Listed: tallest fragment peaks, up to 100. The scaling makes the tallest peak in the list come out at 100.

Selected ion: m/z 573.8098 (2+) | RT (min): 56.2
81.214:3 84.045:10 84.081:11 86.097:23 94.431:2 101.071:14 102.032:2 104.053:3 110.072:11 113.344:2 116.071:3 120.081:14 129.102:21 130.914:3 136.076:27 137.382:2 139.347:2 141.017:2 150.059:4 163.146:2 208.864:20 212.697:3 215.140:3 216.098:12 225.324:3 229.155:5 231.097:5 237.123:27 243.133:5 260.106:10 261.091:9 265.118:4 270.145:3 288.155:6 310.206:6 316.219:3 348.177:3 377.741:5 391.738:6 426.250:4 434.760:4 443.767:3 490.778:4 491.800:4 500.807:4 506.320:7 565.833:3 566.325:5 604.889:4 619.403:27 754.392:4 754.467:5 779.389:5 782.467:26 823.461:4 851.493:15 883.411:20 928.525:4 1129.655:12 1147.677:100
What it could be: {"HRVLIYSQM": "confident, 99%"}
Mods: none; Formula: C51H83N15O13S; Calculated mass: 1145.6015 Da; Error: +3.0 ppm; Backbone bonds with an ion: 4 of 8; Source protein: Chromatin-remodeling ATPase INO80 (INO80, Q9ULG1); Protein positions: 1118-1126; Order taken from the database: H1-L4, S7-Q8
Labelled peaks: 84.045 is immonium Q-NH3 | 86.097 is immonium L/I | 101.071 is immonium Q | 104.053 is immonium M | 110.072 is immonium H | 136.076 is immonium Y | 150.059 is y1 | 260.106 is y2-H2O | 261.091 is y2-NH3 | 310.206 is b5 2+ | 391.738 is b6 2+ | 426.250 is b7-H2O 2+ | 506.320 is b4 | 619.403 is b5 | 782.467 is b6 | 851.493 is b7-H2O

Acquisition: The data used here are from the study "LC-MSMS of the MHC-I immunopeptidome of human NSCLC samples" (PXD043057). The sample was prepared from Homo sapiens. Experimental condition: material: lung tumor tissue; clinical group: non-small cell lung carcinoma; extract: MHC class I immunoprecipitation (W6/32), eluted peptides. There was no protease digestion in this experiment. The instrument was orbitrap.